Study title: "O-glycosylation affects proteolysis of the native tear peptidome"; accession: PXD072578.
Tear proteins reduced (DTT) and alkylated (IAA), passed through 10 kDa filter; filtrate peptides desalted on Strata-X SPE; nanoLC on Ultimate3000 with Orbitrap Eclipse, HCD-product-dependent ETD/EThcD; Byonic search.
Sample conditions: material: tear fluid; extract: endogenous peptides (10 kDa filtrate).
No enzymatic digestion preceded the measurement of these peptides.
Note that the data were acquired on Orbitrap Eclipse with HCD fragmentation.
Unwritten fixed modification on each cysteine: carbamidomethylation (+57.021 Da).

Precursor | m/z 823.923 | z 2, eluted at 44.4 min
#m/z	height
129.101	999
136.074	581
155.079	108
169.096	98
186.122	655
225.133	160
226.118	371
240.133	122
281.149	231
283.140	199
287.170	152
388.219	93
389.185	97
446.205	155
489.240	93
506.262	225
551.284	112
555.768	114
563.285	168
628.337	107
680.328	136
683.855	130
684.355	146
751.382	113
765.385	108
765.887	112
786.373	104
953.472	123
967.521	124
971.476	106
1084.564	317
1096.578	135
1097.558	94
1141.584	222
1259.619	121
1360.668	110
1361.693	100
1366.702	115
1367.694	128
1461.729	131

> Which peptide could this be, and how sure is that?
* GKTTYEKYLGPQYV: 0.99

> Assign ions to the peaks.
136.074 (imm Y), 155.079 (GP internal), 169.096 (b2-NH3), 186.122 (b2), 226.118 (PQ internal), 281.149 (y2), 283.140 (GPQ internal), 287.170 (b3), 388.219 (b4), 446.205 (GPQY internal), 489.240 (y4-NH3), 506.262 (y4), 551.284 (b5), 563.285 (y5), 680.328 (b6), 683.855 (b12++), 684.355 (b12++ isotope), 765.385 (b13++), 765.887 (b13++ isotope), 953.472 (b8-H2O), 967.521 (y8), 971.476 (b8), 1084.564 (b9), 1096.578 (y9), 1141.584 (b10), 1259.619 (y10), 1360.668 (y11), 1366.702 (b12), 1367.694 (b12 isotope), 1461.729 (y12)